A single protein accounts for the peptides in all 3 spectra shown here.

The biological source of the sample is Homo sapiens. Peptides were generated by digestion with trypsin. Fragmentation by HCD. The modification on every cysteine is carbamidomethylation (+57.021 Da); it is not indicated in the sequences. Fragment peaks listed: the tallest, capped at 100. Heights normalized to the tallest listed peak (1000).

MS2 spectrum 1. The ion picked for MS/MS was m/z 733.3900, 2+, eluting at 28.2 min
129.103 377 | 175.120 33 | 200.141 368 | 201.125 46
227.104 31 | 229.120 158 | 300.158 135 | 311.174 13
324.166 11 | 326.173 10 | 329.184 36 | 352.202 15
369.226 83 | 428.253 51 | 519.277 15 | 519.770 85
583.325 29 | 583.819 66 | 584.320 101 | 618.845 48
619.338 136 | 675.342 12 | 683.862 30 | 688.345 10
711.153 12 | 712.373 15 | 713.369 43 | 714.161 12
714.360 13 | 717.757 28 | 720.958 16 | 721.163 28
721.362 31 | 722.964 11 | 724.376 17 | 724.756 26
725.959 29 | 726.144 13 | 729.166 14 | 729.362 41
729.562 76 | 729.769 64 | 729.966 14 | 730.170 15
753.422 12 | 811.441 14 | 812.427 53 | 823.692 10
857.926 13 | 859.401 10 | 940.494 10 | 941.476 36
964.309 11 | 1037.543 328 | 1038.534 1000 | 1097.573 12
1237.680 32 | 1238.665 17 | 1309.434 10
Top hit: VEAKPEVQ(+0.98)SQPPR
How sure: firm, 98%
Assignments:
175.12 → y1
200.14 → internal-AK
201.13 → a2
227.10 → internal-PE
229.12 → b2
300.16 → b3
311.17 → internal-EAK-H2O
326.17 → internal-PEV
329.18 → internal-EAK
352.20 → y3-NH3
369.23 → y3
428.25 → b4
519.77 → y9^2+
583.82 → y10^2+
584.32 → y5
619.34 → y11^2+
675.34 → y12-NH3^2+
683.86 → y12^2+
713.37 → y6
724.38 → prec-H2O^2+
753.42 → b7
812.43 → y7
941.48 → y8
1038.53 → y9
1097.57 → b10
1237.68 → y11

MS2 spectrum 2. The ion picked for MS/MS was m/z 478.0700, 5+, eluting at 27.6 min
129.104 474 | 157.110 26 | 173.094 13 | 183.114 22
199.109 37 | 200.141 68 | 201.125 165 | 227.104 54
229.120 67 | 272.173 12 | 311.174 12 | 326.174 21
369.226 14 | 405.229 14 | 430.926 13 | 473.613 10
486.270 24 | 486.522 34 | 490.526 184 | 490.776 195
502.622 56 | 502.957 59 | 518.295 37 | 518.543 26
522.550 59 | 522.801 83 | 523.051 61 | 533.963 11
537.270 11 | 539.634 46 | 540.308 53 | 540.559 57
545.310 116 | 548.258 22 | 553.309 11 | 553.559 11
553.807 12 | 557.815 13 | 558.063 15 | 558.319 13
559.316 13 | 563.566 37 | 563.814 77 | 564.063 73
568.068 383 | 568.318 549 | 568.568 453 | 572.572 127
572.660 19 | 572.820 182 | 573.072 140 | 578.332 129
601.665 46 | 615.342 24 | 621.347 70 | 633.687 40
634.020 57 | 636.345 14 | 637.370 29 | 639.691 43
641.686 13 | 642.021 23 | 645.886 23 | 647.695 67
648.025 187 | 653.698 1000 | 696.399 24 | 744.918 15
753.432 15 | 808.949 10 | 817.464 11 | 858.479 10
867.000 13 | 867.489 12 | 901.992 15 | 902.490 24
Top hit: VEAKPEVQSQPPRVREQRPR
How sure: firm, 99%
Assignments:
157.11 → y1-H2O
201.13 → a2
229.12 → b2
272.17 → y2
326.17 → internal-PEV
430.93 → y10^3+
473.61 → y11^3+
502.62 → y12^3+
502.96 → y12^3+ isotope
545.31 → y13^3+
578.33 → y14^3+
621.35 → y15^3+
636.35 → b6-H2O
637.37 → y10-NH3^2+
645.89 → y10^2+
653.70 → b17^3+
696.40 → y17^3+
744.92 → y12-NH3^2+
753.43 → y12^2+
808.95 → y13-NH3^2+
817.46 → y13^2+
858.48 → y14-NH3^2+
867.00 → y14^2+

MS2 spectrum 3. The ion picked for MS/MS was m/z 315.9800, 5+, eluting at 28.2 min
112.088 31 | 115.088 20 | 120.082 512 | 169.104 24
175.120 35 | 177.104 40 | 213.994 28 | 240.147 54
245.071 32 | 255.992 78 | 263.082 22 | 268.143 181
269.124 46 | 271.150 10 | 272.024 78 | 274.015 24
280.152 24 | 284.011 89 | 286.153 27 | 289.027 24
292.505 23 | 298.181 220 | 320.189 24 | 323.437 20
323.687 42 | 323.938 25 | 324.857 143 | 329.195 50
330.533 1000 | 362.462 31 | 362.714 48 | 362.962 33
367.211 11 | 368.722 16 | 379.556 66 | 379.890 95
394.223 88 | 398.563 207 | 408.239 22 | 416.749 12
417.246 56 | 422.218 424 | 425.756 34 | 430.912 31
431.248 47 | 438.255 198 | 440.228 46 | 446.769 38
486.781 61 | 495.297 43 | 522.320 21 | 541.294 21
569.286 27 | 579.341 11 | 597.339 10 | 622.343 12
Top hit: ERPGFPPRGPRPGR
How sure: firm, 99%
Assignments:
112.09 → imm R-NH3
120.08 → imm F
175.12 → y1
268.14 → b2-H2O
269.12 → b2-NH3
286.15 → b2
298.18 → y8^3+
320.19 → y6^2+
329.20 → y3
330.53 → y9^3+
379.56 → y10^3+
398.56 → y11^3+
408.24 → internal-PPRG
422.22 → b4-H2O
430.91 → y12^3+
431.25 → y12^3+ isotope
438.26 → y8-NH3^2+
440.23 → b4
446.77 → y8^2+
486.78 → y9-NH3^2+
495.30 → y9^2+
569.29 → b5-H2O
597.34 → y11^2+
622.34 → y6-NH3

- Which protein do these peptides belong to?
  Ras GTPase-activating protein-binding protein 2 (G3BP2, Q9UN86).

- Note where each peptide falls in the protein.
  VEAKPEVQSQPPR (278-290), VEAKPEVQSQPPRVREQRPR (278-297), ERPGFPPRGPRPGR (298-311).

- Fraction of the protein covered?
  The peptides cover 34 of the 482 residues, i.e. 7%.